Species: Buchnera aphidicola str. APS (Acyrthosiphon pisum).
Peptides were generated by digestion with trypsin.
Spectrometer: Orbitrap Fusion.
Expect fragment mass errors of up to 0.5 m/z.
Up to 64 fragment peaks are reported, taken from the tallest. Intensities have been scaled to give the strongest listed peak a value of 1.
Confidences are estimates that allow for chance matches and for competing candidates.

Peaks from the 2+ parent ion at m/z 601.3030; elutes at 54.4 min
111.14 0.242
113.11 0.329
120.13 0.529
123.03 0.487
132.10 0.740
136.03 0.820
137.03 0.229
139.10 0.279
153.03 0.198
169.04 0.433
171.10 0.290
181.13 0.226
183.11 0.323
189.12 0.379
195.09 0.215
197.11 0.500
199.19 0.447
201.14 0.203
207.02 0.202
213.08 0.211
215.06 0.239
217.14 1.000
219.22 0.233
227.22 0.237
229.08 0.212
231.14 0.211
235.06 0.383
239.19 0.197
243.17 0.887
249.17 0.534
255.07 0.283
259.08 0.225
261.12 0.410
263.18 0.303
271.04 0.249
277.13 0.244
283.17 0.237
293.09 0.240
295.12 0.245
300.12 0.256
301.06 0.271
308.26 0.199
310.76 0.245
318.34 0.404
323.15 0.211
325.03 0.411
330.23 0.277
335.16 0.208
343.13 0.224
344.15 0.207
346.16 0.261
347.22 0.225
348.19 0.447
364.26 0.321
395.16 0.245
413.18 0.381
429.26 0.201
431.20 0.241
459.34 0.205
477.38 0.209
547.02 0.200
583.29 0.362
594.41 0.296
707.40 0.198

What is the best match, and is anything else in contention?
YLSTELFSEL
P(correct): 99%

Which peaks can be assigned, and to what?
mz,ion
120.13,imm. F
132.10,y1
249.17,a2
259.08,b2-H2O
261.12,y2
277.13,b2
346.16,b3-H2O
348.19,y3
364.26,b3
594.41,b5
707.40,b6

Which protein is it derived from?
Cysteine synthase (cysK, P57171), residues 306 to 315.

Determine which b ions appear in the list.
b2, b3, b5 and b6.